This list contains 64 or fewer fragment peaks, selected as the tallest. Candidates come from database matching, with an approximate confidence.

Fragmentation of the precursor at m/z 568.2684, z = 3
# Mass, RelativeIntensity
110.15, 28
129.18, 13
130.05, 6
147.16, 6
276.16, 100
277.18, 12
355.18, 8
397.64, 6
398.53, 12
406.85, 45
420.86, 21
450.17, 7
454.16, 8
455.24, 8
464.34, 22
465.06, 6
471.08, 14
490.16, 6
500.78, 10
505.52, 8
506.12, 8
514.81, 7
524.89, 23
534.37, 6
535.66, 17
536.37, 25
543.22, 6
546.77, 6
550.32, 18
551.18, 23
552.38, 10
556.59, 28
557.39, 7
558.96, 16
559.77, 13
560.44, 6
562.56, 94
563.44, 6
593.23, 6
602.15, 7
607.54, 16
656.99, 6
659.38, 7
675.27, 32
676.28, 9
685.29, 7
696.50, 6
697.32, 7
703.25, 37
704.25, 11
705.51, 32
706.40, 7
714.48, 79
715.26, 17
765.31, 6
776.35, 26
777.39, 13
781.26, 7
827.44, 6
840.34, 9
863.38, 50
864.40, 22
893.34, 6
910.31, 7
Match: MRAENTHSTGQVDTR
Confidence in the match: 0.99
Also possible: none in contention
PTMs: none | Elemental formula: C66H111N25O26S | Monoisotopic mass: 1701.7853 Da | Error: -1.1 ppm | Measured neutral mass: 1701.783 Da
Assigned peaks:
- 276.16: y(2)
- 490.16: y(4)
- 675.27: y(6)
- 776.35: y(7)
- 863.38: y(8)
- 500.78: y(9)²⁺
- 551.18: y(10)²⁺
- 524.89: y(14)³⁺
- 602.15: b(5)
- 703.25: b(6)
- 840.34: b(7)
- 420.86: b(7)²⁺
- 464.34: b(8)²⁺
- 514.81: b(9)²⁺
- 543.22: b(10)²⁺
- 607.54: b(11)²⁺
- 656.99: b(12)²⁺
- 714.48: b(13)²⁺
- 685.29: b(6)-H2O
- 910.31: b(8)-NH3
- 455.24: b(8)-H2O²⁺
- 705.51: b(13)-H2O²⁺
- 562.56: p-H2O³⁺
- 110.15: imm. H
- 676.28: y(6) isotope
- 704.25: b(6) isotope
- 777.39: y(7) isotope
- 864.40: y(8) isotope

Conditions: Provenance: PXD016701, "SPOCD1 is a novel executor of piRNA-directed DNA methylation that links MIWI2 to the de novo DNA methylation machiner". Organism of origin: Mus musculus. Experimental condition: material: foetal testis; time: embryonic day 16.5; genotype: wild type; treatment: benzonase; extract: anti-HA immunoprecipitation. Enzyme: trypsin. Fragmentation was carried out by HCD, with Orbitrap Fusion Lumos as the instrument. The fragment scans are low resolution (about ±0.5 m/z).